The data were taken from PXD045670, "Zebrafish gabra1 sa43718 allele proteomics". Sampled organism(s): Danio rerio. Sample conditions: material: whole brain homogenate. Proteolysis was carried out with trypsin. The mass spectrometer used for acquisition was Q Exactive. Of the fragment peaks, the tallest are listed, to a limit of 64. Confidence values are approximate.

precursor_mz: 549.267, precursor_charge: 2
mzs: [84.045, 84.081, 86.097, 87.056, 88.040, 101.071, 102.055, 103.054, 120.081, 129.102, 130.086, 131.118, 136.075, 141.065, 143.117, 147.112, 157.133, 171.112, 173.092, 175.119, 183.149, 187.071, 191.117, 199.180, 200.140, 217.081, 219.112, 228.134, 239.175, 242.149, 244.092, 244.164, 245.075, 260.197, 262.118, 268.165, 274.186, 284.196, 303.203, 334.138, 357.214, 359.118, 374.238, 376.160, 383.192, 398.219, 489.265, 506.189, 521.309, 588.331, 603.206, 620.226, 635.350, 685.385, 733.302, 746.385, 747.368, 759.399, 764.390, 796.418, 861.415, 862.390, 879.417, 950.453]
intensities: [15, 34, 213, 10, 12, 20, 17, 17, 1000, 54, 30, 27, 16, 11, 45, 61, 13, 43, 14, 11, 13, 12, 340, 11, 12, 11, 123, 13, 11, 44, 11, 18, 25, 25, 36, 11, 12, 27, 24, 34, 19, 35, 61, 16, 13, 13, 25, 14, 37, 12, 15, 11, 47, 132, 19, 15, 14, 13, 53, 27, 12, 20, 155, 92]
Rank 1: FADENFNLK, 99%
Modified residues: none
Formula: C50H72N12O16
Calculated mass: 1096.5189 Da
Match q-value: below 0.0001
From protein: Peptidyl-prolyl cis-trans isomerase (ppiaa, A0A8M1PHT1)
Species: Danio rerio
Residues whose order the peaks leave open: none
Peak identities: y1 +K 147.11, y2 +L 260.20, y3 +N 374.24, y4 +F 521.31, y5 +N 635.35, y6 +E 764.39, y7 +D 879.42, y8 +A 950.45, b2 +FA 219.11, b3 +D 334.14, y1-H2O 129.10, y1-NH3 130.09, y3-NH3 357.21, y6-H2O 746.39, y6-NH3 747.37, y7-H2O 861.42, y7-NH3 862.39, a2 191.12, int. AD 187.07, int. NL-CO 200.14, int. DE-CO 217.08, int. NL 228.13, int. EN 244.09, int. DE 245.08, int. NF 262.12, int. DEN 359.12, int. NFN 376.16, int. DENF 506.19, imm. E-H2O 84.05, imm. K-NH3 84.08, imm. L/I 86.10, imm. N 87.06, imm. D 88.04, imm. E 102.06, imm. F 120.08